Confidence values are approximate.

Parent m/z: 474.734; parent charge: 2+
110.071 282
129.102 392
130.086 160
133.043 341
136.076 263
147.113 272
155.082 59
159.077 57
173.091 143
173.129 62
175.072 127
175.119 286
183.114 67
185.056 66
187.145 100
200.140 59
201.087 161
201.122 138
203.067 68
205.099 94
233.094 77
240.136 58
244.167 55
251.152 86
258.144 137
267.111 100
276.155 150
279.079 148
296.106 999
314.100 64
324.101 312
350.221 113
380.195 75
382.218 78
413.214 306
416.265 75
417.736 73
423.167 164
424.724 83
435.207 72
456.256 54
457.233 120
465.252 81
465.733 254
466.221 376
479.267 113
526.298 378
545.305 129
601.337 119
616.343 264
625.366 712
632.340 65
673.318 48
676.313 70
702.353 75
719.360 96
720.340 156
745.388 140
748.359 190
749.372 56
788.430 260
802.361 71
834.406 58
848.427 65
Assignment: C[+57.0215]YVLHEK (confidence 0.99)
Chemical formula: C42H65N11O12S; Intensity explained: 60%; Measured neutral mass: 947.453 Da; Order not shown by the fragments: none
Explained peaks: 147.113 = y1, 276.155 = y2, 413.214 = y3, 526.298 = y4, 625.366 = y5, 788.430 = y6, 324.101 = b2, 423.167 = b3, 673.318 = b5, 802.361 = b6, 129.102 = y1-H2O, 130.086 = y1-NH3, 258.144 = y2-H2O, 133.043 = a1, 296.106 = a2, 465.733 = parent-H2O(2+), 466.221 = parent-NH3(2+), 251.152 = int(LH), 267.111 = int(HE), 350.221 = int(VLH), 380.195 = int(LHE), 110.071 = imm(H), 136.076 = imm(Y)

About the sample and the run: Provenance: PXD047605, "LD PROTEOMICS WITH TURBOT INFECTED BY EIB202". The biological source of the sample is Scophthalmus maximus. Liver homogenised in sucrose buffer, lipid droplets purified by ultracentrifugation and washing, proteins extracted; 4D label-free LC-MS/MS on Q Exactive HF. Experimental condition: material: liver lipid droplets; time: 48 hours post-injection; treatment: PBS injection (control). The digestion used trypsin. Data were collected with HCD fragmentation on Q Exactive HF.